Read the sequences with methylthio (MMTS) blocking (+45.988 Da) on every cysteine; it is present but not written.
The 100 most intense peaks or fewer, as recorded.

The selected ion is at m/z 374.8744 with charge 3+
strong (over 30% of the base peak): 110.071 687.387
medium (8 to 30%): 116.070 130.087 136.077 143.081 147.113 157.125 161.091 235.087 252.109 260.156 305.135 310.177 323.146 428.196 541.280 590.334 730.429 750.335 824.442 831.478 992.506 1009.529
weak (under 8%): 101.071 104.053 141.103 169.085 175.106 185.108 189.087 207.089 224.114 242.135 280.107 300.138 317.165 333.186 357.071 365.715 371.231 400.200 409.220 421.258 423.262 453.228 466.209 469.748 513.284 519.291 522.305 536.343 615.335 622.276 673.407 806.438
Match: LANHPAMQIK - 0.99
Theoretical neutral mass: 1121.6015 Da; Explained intensity: 59%; Cleavages seen: 7 of 9; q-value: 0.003; Protein: Vitellogenin (EOD39_12989, A0A662YPP2); Residues: 1249-1258; Peptide ends: one end was not made by the enzyme; Order taken from the database: M7-I9
Peak assignments:
101.07 → Imm-Q
104.05 → Imm-M
110.07 → Imm-H
130.09 → y1-NH3
147.11 → y1
224.11 → int(NH-CO)
252.11 → int(NH)
260.16 → y4++
300.14 → int(PAM)
323.15 → int(ANH)
371.23 → y3-NH3
428.20 → int(PAMQ)
469.75 → y8++
519.29 → y4
541.28 → int(PAMQI)
590.33 → y5
687.39 → y6
824.44 → y7
992.51 → y9-NH3
1009.53 → y9

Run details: The sample is from Acipenser baerii. Proteolysis: trypsin. Instrument | Orbitrap Exploris 480.